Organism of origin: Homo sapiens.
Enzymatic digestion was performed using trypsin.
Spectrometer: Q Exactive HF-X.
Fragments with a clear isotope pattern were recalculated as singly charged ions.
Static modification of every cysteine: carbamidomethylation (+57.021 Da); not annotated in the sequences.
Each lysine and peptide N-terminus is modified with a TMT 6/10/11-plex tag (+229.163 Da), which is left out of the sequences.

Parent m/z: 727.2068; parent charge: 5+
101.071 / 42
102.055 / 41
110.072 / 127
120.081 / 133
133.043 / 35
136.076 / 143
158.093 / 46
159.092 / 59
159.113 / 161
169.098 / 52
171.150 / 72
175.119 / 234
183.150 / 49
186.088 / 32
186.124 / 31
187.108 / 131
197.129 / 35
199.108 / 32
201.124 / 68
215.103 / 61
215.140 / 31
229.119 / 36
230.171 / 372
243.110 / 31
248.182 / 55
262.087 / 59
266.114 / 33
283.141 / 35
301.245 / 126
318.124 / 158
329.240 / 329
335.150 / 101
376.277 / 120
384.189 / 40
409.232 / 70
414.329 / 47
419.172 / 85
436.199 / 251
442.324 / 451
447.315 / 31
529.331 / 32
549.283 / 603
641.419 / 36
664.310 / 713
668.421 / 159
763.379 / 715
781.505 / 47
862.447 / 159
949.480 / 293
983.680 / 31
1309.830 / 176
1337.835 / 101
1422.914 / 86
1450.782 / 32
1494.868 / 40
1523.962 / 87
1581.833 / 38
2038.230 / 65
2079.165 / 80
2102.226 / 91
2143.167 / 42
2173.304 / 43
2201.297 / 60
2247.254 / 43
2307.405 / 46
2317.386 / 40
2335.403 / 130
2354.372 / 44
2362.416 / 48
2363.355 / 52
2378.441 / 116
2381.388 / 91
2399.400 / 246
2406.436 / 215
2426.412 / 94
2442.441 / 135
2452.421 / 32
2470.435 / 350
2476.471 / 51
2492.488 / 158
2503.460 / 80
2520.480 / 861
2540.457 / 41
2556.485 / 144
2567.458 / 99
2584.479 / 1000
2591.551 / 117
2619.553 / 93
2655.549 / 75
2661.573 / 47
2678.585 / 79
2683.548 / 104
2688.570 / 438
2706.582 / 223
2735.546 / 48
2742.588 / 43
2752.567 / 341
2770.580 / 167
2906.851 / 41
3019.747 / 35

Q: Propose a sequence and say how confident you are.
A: VIPELNGKLTGM[Oxidation]AFRVPTANVSVVDLTCR
P(correct): 99%
Runners-up: nothing close

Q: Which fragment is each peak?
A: 2584.479 b20, 2520.480 b20-64, 763.379 y6, 664.310 y5, 549.283 y4, 442.324 b2, 230.171 intact tag, 2470.435 b19, 2752.567 b22-18, 329.240 b1, 949.480 y8, 436.199 y3, 2399.400 b18, 175.119 y1, 2706.582 b22-64, 2406.436 b19-64, 1309.830 b8, 2770.580 b22, 159.113 int VS-28, 668.421 b4, 862.447 y7, 318.124 y2-17, 2556.485 a20, 2442.441 a19, 120.081 F immonium, 187.108 int VS, 2335.403 b18-64, 301.245 a1, 2683.548 b21, 335.150 y2, 2567.458 b20-17, 2619.553 b21-64, 2381.388 b18-18, 2102.226 b15, 1523.962 b10, 1422.914 b9, 419.172 y3-17, 2655.549 a21, 201.124 int DL-28, 2038.230 b15-64, 215.103 int VD, 2201.297 b16, 262.087 int TC, 169.098 int VS-18, 414.329 a2, 781.505 b5, 158.093 y1-17, 2742.588 a22, 2173.304 a16, 102.055 E immonium, 384.189 int PTAN, 229.119 int DL, 133.043 C(cam) immonium, 197.129 int VP, 3019.747 b25-64, 199.108 int PT, 529.331 int NGK, 2452.421 b19-18, 186.088 int AN, 215.140 int LT

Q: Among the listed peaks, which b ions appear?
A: b1, b2, b4, b5, b8, b9, b10, b15, b16, b18, b19, b20, b21 and b22.

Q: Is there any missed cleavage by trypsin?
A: 2 missed: after K8 and R15.